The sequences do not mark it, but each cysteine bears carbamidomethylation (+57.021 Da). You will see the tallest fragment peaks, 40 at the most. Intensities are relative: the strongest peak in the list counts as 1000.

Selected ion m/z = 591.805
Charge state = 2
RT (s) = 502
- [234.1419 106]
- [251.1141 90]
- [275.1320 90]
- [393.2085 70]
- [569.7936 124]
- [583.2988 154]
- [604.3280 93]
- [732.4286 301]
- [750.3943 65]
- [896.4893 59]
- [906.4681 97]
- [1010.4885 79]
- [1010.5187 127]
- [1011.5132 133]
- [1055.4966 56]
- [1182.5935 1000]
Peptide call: TADYKPVSSSK
Confidence in the match: 90%
Could also be: none close
Mods: none; Elemental formula: C51H83N13O19; Monoisotopic mass: 1181.5928 Da; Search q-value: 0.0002; Source protein: Uncharacterized domain 1-containing protein (SAMN05444388_10349, A0A1M7DZX4); Organism: Flavobacterium johnsoniae; Precursor neutral mass: 1181.595 Da; Order not fixed by the main ion series: T1-A2, D3-Y4, P6-S9, S10-K11
Peak identities:
  234.1419 y2 +SK
  604.3280 y6
  732.4286 y7 +K
  1010.5187 y9 +DY
  583.2988 p-NH3^2+
  1182.5935 p
  1011.5132 y9 iso1

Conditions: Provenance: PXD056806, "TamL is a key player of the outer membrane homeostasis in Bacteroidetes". Sample source (organism): Flavobacterium johnsoniae. Recorded for this sample: medium: CYE medium. The proteins were cleaved with trypsin. Tandem mass spectra were obtained on timsTOF Pro.